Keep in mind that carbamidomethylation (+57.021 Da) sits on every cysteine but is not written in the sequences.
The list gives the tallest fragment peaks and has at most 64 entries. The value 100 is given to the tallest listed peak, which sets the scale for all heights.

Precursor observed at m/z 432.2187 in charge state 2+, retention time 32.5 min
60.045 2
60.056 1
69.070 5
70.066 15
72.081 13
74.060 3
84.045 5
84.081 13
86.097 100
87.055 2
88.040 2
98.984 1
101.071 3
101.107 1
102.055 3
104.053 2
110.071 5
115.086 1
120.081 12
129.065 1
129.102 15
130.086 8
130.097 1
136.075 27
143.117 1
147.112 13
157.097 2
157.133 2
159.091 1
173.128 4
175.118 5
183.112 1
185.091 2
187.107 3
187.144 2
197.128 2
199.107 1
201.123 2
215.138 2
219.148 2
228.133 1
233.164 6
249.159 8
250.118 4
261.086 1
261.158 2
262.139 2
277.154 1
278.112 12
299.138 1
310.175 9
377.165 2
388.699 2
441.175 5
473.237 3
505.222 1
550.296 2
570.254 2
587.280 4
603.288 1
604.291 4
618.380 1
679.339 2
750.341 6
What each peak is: 60.045 [a_1] | 70.066 [imm. P] | 72.081 [imm. V] | 84.045 [imm. E-H2O] | 102.055 [imm. E] | 120.081 [imm. F] | 157.097 [a_2] | 175.118 [y_1] | 185.091 [b_2] | 388.699 [y_6 2+] | 550.296 [y_4] | 679.339 [y_5]
Rank 1: SPEEFVR (70%)
Precursor neutral mass: 862.423 Da

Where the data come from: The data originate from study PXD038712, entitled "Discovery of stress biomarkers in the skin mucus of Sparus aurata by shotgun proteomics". Sample species: Sparus aurata. Recorded for this sample: material: skin mucus; treatment: hypoxia. Cleavage enzyme: trypsin. MS instrument: Q Exactive.